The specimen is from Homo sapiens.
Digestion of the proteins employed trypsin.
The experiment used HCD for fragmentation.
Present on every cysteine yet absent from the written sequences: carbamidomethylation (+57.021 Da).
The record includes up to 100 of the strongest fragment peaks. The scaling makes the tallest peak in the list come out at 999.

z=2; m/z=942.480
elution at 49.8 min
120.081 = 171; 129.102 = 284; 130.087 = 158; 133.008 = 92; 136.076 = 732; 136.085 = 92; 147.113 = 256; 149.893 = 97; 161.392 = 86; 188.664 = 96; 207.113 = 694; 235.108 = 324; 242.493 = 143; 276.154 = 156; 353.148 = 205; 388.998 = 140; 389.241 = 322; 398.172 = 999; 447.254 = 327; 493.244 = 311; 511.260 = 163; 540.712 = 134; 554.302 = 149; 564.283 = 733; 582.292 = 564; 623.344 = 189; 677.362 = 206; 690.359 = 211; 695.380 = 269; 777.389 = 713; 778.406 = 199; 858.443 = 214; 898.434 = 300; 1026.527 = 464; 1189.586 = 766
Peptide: SFYLALYKQM(ox)SFLEK
ID confidence: 0.99
Not ruled out: none
Annotated peaks: 120.081 -> immonium F, 129.102 -> y1-H2O, 130.087 -> y1-NH3, 136.076 -> immonium Y, 147.113 -> y1, 207.113 -> a2, 235.108 -> b2, 276.154 -> y2, 389.241 -> y3, 398.172 -> b3, 493.244 -> b4-H2O, 511.260 -> b4, 554.302 -> a5, 564.283 -> b5-H2O, 582.292 -> b5, 623.344 -> y5, 677.362 -> b6-H2O, 695.380 -> b6, 858.443 -> b7, 898.434 -> y7, 1026.527 -> y8, 1189.586 -> y9